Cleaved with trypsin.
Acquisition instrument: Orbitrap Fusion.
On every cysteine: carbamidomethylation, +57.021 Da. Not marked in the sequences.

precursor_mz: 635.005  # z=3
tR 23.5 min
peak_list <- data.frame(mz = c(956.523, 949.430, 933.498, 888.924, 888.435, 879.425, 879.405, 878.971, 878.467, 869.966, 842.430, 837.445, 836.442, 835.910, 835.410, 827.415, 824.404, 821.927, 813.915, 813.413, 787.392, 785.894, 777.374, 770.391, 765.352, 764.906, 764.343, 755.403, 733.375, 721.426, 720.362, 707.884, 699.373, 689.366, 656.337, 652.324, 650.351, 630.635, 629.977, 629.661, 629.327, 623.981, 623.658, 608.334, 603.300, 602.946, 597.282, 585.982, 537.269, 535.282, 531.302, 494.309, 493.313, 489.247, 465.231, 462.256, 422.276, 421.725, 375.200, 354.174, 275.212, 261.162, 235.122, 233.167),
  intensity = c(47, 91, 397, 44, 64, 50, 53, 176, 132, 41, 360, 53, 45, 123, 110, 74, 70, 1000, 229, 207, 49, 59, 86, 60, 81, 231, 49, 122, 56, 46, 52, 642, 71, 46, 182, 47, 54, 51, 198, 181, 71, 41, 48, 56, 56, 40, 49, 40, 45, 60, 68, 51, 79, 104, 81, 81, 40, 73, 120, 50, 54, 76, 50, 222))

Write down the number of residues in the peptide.
It has 16 residues.

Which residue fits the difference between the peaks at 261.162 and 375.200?
The residue mass of asparagine (N) is 114.043, which matches the gap of 114.038.

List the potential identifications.
FINNPQQKPDLDAFKK
Match confidence: 99%

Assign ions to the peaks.
| m/z | ion |
|---|---|
| 275.212 | y2+ |
| 422.276 | y3+ |
| 493.313 | y4+ |
| 608.334 | y5+ |
| 721.426 | y6+ |
| 836.442 | y7+ |
| 933.498 | y8+ |
| 531.302 | y9++ |
| 707.884 | y12++ |
| 764.906 | y13++ |
| 821.927 | y14++ |
| 878.467 | y15++ |
| 585.982 | y15+++ |
| 261.162 | b2+ |
| 375.200 | b3+ |
| 489.247 | b4+ |
| 842.430 | b7+ |
| 878.971 | b15++ |
| 650.351 | y11-H2O++ |
| 699.373 | y12-NH3++ |
| 813.413 | y14-NH3++ |
| 824.404 | b7-H2O+ |
| 869.966 | b15-H2O++ |
| 233.167 | a2+ |
| 629.327 | prec-NH3+++ |
| 354.174 | int PQQ |
| 813.915 | y14-NH3++ iso1 |